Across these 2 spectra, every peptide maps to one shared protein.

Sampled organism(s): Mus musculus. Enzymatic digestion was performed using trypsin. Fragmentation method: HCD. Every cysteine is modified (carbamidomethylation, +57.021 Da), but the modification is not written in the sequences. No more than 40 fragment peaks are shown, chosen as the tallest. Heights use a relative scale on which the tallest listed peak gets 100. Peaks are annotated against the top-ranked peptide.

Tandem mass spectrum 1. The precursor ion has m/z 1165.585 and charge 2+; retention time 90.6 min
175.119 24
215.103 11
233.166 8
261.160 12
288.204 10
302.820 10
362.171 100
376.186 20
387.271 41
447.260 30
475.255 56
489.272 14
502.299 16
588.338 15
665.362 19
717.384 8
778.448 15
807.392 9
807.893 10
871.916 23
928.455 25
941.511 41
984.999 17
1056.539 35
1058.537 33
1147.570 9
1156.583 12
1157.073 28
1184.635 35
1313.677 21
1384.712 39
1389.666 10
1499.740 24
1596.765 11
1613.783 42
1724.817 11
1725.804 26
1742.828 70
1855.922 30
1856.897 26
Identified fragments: y1 +R at 175.119, y2 +L at 288.204, y3 +V at 387.271, y4 +D at 502.299, y5 +Y at 665.362, y6 +L at 778.448, y7 +Y at 941.511, y8 +D at 1056.539, y9 +K at 1184.635, y10 +E at 1313.677, y11 +A at 1384.712, y12 +D at 1499.740, y13 +N at 1613.783, y13²⁺ at 807.392, y14 +E at 1742.828, y14²⁺ at 871.916, y15 +I at 1855.922, y15²⁺ at 928.455, y16²⁺ +L at 984.999, y17²⁺ +F at 1058.537, b2 +VD at 215.103, b3 +F at 362.171, b4 +L at 475.255, b5 +I at 588.338, b6 +E at 717.384, b12 at 1389.666, y13-NH3 at 1596.765, y14-H2O at 1724.817, y14-NH3 at 1725.804, a4 at 447.260, parent-H2O²⁺ at 1156.583, parent-NH3²⁺ at 1157.073, internal-FL-CO at 233.166, internal-FL at 261.160, internal-DFL at 376.186, internal-DFLI at 489.272, y13²⁺ iso1 at 807.893
Matches:
* VDFLIENDAEKDYLYDVLR 99%

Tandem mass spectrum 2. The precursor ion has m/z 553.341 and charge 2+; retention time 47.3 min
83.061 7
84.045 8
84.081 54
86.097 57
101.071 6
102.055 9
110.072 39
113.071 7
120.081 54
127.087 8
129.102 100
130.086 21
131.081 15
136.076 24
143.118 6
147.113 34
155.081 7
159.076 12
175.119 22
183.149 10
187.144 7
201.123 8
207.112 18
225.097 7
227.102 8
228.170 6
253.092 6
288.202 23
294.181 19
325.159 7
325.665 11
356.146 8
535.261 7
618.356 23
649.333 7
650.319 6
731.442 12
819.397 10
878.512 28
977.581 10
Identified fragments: y1 +R at 175.119, y6 at 618.356, y7 +I at 731.442, y8 +F at 878.512, y9 +V at 977.581, b2 +KV at 228.170, imm. K-NH3 at 84.081, imm. L/I at 86.097, imm. F at 120.081
Matches:
* KVFISLVGSR 99%

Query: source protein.
Harmonin (Ush1c, Q9ES64).

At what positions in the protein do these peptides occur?
VDFLIENDAEKDYLYDVLR (13-31), KVFISLVGSR (211-220).

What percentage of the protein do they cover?
Of 910 residues, they cover 29 (3%).